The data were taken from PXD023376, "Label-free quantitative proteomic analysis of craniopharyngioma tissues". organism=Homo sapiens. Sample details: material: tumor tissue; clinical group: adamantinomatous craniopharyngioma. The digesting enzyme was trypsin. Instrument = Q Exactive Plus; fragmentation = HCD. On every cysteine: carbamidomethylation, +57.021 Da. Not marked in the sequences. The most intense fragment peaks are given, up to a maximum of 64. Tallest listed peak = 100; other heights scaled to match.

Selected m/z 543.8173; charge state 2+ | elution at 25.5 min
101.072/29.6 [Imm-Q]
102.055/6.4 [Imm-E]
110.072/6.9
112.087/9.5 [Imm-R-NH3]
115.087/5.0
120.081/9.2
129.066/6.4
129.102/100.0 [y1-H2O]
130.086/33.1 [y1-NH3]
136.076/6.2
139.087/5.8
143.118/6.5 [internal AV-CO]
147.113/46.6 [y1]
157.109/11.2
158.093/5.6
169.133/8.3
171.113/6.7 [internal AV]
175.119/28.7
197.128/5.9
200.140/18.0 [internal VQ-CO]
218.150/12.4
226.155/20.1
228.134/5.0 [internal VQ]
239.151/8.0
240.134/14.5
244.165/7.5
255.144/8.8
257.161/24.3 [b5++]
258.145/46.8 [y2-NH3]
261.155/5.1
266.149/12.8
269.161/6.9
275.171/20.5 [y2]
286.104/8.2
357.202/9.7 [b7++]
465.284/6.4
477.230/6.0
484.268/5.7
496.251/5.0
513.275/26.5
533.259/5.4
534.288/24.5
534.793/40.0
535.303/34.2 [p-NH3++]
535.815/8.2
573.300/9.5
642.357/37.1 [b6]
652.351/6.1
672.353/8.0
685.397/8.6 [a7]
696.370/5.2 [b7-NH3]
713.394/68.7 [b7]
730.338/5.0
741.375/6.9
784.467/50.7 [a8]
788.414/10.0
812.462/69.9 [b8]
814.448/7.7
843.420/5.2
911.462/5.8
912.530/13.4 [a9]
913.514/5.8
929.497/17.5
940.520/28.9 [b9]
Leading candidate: RLSVGEAVQK - near certain, 99%
Modified residues: none; Formula: C46H83N15O15; Theoretical neutral mass: 1085.6193 Da; Protein's organism: Homo sapiens; Measured neutral mass: 1085.620 Da; Order taken from the database: R1-G5